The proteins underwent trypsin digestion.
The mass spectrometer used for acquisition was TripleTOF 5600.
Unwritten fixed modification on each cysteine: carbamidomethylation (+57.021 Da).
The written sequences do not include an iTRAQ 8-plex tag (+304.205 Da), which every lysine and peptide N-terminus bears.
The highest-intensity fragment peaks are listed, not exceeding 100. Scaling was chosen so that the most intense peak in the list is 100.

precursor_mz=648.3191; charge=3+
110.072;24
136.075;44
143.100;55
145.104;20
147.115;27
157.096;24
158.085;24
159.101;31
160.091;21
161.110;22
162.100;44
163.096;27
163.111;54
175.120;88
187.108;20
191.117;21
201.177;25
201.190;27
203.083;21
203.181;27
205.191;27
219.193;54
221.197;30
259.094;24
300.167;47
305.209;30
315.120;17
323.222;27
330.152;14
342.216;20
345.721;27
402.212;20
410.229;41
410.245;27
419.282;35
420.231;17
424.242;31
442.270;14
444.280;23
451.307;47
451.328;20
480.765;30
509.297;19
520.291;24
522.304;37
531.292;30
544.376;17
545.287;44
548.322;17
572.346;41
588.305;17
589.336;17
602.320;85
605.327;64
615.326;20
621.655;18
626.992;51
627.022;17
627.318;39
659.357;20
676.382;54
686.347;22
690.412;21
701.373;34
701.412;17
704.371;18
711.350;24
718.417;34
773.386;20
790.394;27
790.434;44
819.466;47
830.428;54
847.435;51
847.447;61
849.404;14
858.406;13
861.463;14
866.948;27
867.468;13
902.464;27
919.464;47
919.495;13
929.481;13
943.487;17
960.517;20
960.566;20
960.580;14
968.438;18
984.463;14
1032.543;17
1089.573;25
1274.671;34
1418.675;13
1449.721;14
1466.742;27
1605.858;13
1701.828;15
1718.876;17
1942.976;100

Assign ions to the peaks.
136.075 Imm-Y
175.120 y1
342.216 y3-NH3
522.304 y4
545.287 b6^2
572.346 b2-NH3
602.320 b7^2
676.382 y6-CH4SO
690.412 a3
711.350 b9^2
718.417 b3
819.466 a4
830.428 b4-NH3
847.447 b4
919.464 y8-CH4SO
1032.543 y9-CH4SO
1089.573 b6
1274.671 b8

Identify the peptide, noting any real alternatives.
RQEEIENAM(ox)YLAR
Confidence in the match: probable, 95%
Runners-up: none found

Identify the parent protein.
Band 7 domain-containing protein (Ahy_A03g010829, A0A445DNM7), residues 275 to 287 (other genes whose proteins hold it: 1).

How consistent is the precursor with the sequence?
Since the calculated m/z is 648.3368, the error works out to -27.3 ppm.